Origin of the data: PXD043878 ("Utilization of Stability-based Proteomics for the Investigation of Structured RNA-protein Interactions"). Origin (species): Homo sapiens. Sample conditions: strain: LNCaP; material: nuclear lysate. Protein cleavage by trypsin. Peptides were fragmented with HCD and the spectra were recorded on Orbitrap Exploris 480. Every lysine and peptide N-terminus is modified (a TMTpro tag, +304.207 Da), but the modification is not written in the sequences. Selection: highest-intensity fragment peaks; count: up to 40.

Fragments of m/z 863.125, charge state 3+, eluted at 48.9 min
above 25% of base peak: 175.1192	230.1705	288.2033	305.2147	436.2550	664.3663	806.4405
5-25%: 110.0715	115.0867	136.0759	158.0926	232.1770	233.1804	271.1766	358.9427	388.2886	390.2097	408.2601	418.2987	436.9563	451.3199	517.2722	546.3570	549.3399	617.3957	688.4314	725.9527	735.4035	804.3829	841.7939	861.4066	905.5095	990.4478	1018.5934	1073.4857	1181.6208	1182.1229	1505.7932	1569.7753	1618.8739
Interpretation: MLDAAVIKM[Oxidation]EGGTENDLR
Match probability: 0.99
Modifications: oxidation on M9
Theoretical neutral mass: 2586.3643 Da
Bond coverage: 14 of 17
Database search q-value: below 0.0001
Residues the ladder does not order: G12-E14, N15-D16
Fragment annotation: 175.1192 y1, 288.2033 y2, 517.2722 y4, 804.3829 y7, 861.4066 y8, 990.4478 y9, 1569.7753 y11, 436.2550 b1, 549.3399 b2, 664.3663 b3, 735.4035 b4, 806.4405 b5, 905.5095 b6, 1018.5934 b7, 725.9527 b8 2+, 158.0926 y1-NH3, 271.1766 y2-NH3, 1073.4857 y10-CH4SO, 1505.7932 y11-CH4SO, 1618.8739 y12-CH4SO, 408.2601 a1, 841.7939 parent-CH4SO 3+, 305.2147 tag ion